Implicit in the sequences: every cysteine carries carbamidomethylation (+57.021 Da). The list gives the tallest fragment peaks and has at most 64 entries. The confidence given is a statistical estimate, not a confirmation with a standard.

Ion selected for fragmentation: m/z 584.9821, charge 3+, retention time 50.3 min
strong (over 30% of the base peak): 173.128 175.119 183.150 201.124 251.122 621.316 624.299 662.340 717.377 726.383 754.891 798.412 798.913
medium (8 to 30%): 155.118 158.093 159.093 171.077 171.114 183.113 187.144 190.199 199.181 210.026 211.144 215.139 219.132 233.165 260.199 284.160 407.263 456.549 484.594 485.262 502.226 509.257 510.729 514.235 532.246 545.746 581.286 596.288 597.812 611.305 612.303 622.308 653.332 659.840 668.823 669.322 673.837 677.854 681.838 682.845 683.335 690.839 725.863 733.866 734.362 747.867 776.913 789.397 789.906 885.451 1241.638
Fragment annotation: 260.199 -> y2, 407.263 -> y3, 1241.638 -> y11, 621.316 -> y11++, 677.854 -> y12++, 726.383 -> y13++, 484.594 -> y13+++, 776.913 -> y14++, 201.124 -> b2, 612.303 -> y11-H2O++, 717.377 -> y13-H2O++, 183.113 -> b2-H2O, 284.160 -> b3-H2O, 173.128 -> a2
Top candidate: LSTPIAGLDNINVFLK, carrying a potassium ion in place of a proton (+37.956 Da) at an undetermined site
Confidence: 40%
Neutral mass: 1751.924 Da

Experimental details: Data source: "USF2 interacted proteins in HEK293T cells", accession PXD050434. Species: Homo sapiens. Sample details: strain: HEK293T; material: cells; genotype: overexpression of GFP-USF2; treatment: GFP-Trap pull-down (bait GFP-USF2); extract: GFP-Trap eluate. For digestion, trypsin was used. Acquisition: HCD on Orbitrap Exploris 240.